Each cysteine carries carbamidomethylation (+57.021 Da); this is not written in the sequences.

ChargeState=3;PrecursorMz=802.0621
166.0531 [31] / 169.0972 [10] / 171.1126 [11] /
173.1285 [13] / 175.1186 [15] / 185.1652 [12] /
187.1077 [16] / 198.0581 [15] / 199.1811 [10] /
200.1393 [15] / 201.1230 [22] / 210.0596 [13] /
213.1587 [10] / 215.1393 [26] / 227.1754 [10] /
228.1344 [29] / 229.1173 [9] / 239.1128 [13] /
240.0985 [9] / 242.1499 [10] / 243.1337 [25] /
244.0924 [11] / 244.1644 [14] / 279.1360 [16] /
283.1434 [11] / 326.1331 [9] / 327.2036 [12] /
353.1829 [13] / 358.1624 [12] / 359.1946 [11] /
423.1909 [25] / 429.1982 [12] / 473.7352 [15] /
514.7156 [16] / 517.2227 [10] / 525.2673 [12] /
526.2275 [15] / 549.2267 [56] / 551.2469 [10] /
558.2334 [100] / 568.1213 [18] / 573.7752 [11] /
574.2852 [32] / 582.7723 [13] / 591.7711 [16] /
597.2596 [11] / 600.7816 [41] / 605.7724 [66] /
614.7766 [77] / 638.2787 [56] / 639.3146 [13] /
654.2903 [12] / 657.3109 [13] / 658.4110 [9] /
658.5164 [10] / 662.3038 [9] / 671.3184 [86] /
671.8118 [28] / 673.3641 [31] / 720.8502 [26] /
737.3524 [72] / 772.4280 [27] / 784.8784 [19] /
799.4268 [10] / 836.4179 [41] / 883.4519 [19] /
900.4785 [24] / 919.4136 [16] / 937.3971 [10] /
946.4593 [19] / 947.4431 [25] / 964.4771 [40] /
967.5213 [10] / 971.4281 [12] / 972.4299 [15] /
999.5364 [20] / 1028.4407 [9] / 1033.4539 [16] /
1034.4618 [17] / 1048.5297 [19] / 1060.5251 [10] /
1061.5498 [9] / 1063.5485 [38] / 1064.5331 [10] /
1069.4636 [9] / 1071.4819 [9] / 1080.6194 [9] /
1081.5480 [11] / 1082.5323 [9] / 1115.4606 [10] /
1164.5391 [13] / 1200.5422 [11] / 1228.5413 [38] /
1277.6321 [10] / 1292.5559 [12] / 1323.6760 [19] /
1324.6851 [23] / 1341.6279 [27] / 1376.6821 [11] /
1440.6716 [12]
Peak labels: 423.1909 = y3 +M[Oxidation]EK | 551.2469 = y4 +Q | 638.2787 = y5 +S | 737.3524 = y6 +V | 836.4179 = y7 +V | 964.4771 = y8 +Q | 1063.5485 = y9 +V | 1028.4407 = b8 | 514.7156 = b8++ | 1115.4606 = b9 +S | 558.2334 = b9++ | 1228.5413 = b10 +L | 614.7766 = b10++ | 1341.6279 = b11 +L | 671.3184 = b11++ | 720.8502 = b12++ +V | 784.8784 = b13++ +Q | 359.1946 = y3-CH4SO | 574.2852 = y5-CH4SO | 900.4785 = y8-CH4SO | 946.4593 = y8-H2O | 947.4431 = y8-NH3 | 473.7352 = y8-H2O++ | 549.2267 = b9-H2O++ | 1164.5391 = b10-CH4SO | 605.7724 = b10-H2O++ | 1277.6321 = b11-CH4SO | 662.3038 = b11-H2O++ | 1200.5422 = a10 | 169.0972 = VS-H2O internal | 173.1285 = SL-CO internal | 185.1652 = LV-CO internal | 187.1077 = VS internal | 199.1811 = LL-CO internal | 200.1393 = VQ-CO internal | 201.1230 = SL internal | 213.1587 = LV internal | 227.1754 = LL internal | 228.1344 = VQ internal | 239.1128 = HT internal | 327.2036 = VQV internal
Top hit: MM[Oxidation]HTRPEESLLVQVVSQM[Oxidation]EK
Estimated probability: 65%
Runners-up: M[Oxidation]MHTRPEESLLVQVVSQM[Oxidation]EK - 30%

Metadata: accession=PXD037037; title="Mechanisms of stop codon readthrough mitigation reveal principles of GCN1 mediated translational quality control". Organisms in this study: Caenorhabditis elegans and Homo sapiens. Digestion of the proteins employed trypsin. Fragmentation was carried out by HCD, with Q Exactive HF as the instrument.